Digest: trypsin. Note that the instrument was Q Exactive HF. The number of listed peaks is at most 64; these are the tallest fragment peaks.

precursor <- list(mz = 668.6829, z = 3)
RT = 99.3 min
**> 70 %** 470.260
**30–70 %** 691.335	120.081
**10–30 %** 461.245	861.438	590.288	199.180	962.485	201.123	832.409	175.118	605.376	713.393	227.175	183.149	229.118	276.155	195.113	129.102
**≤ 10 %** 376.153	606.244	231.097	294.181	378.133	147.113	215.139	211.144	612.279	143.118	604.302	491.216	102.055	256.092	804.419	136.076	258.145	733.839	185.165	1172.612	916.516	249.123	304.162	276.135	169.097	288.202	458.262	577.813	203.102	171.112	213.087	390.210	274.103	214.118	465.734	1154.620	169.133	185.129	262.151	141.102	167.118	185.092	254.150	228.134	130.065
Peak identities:
| m/z | ion |
|---|---|
| 175.12 | y1 |
| 262.15 | y2 |
| 390.21 | y3 |
| 461.25 | y4 |
| 590.29 | y5 |
| 691.34 | y6 |
| 804.42 | y7 |
| 861.44 | y8 |
| 962.49 | y9 |
| 1172.61 | y11 |
| 227.18 | b2 |
| 604.30 | b5 |
| 832.41 | b7 |
| 1154.62 | y11-H2O |
| 577.81 | y11-H2O++ |
| 199.18 | a2 |
| 376.15 | int. M[Oxidation]ID |
| 378.13 | int. TEM[Oxidation] |
| 491.22 | int. ITEM[Oxidation] |
| 102.06 | immonium E |
Possible peptides:
1. IITEM[Oxidation]IDPLTGITEAQSR (0.99)
Modified residues: oxidation on M5; Molecular formula: C85H146N22O31S; Mass error: +1.2 ppm; Share of listed intensity explained: 42%